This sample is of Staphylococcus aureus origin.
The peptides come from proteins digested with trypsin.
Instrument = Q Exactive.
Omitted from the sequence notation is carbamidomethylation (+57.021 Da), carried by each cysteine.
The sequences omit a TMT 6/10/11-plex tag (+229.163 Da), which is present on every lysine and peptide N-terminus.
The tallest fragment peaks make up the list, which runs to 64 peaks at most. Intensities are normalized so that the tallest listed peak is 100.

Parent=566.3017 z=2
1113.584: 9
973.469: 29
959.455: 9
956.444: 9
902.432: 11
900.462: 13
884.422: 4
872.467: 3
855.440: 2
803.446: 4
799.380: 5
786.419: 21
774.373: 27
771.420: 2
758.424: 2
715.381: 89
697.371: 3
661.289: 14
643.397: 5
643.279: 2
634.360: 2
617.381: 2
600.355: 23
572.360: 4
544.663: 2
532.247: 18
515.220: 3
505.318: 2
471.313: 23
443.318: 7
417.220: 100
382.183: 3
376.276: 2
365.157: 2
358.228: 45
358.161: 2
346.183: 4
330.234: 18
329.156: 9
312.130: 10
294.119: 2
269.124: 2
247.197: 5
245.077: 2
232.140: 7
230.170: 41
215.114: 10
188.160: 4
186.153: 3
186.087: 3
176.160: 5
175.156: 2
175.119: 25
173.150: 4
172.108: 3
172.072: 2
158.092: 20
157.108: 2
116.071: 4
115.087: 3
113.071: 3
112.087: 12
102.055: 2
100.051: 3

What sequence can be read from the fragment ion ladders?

From precursor m/z 566.3017 and charge 2+, the neutral mass comes to 1130.589 Da.

y ladder as read from the C-terminus, with water plus a proton (19.018) as the base:
y1 175.119: +156.101 = R
y2 232.140: +57.021 = G
y3 346.183: +114.043 = N
y4 417.220: +71.037 = A
y5 532.247: +115.027 = D
y6 661.289: +129.042 = E
y7 774.373: +113.084 = L/I
End of the y ladder to MH+: 357.22 = Q with the terminal +229.16

b ions read from the N-terminal end; the starting point is a proton (1.007):
b1 358.228: +357.221 = Q with the terminal +229.16
b2 471.313: +113.085 = L/I
b3 600.355: +129.042 = E
b4 715.381: +115.026 = D
b5 786.419: +71.038 = A
b6 900.462: +114.043 = N
(MH+ - H2O) less the final b ion: 213.12 = possibly G + R, or N + V

The peptide in the match is QIEDANGR, at 1130.588 Da by calculation. The steps do not tell L from I, so the letters chosen there are not shown by the ladders.

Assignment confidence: 0.99
Ion assignments: 102.055 is Imm-E, 112.087 is Imm-R-NH3, 157.108 is y1-H2O, 158.092 is y1-NH3, 172.072 is internal NG, 175.119 is y1, 186.087 is internal AN, 215.114 is y2-NH3, 230.170 is whole tag, 232.140 is y2, 245.077 is internal ED, 329.156 is y3-NH3, 330.234 is a1, 346.183 is y3, 358.161 is internal IED, 358.228 is b1, 417.220 is y4, 443.318 is a2, 471.313 is b2, 515.220 is y5-NH3, 532.247 is y5, 572.360 is a3, 600.355 is b3, 643.279 is y6-H2O, 661.289 is y6, 697.371 is b4-H2O, 715.381 is b4, 758.424 is a5, 774.373 is y7, 786.419 is b5, 872.467 is a6, 900.462 is b6